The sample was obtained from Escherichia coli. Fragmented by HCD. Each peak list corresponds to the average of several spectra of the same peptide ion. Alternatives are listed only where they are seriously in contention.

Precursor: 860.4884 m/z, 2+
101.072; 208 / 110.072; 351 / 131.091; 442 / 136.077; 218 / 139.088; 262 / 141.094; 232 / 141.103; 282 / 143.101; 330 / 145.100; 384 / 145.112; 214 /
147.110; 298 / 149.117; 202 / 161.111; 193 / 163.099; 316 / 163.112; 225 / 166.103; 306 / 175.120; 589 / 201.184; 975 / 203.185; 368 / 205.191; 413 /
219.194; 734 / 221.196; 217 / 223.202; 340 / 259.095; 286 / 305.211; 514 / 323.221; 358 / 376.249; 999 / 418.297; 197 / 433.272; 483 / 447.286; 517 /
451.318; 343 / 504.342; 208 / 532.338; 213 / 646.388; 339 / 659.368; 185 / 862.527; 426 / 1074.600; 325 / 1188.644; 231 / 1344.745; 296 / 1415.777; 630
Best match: [iTRAQ8plex]-AGVNPDLVYQAIR - 99%
Modified residues: an iTRAQ 8-plex tag on the N-terminus
Formula: C70[13C]7H126N21[15N]O22
Share of listed intensity explained: 39%
Protein match: 2-hydroxy-3-oxopropionate reductase (garR, P0ABQ2)
Position in protein: 194-206
Species: Escherichia coli
Ion assignments: imm Q (101.07), imm Y (136.08), y1 (175.12), cleaved tag (305.21), b1 (376.25), b2 (433.27), a3 (504.34), b3 (532.34), b4 (646.39), y7 (862.53), y9 (1074.60), y10 (1188.64), y12 (1344.75), b11-NH3 (1415.78)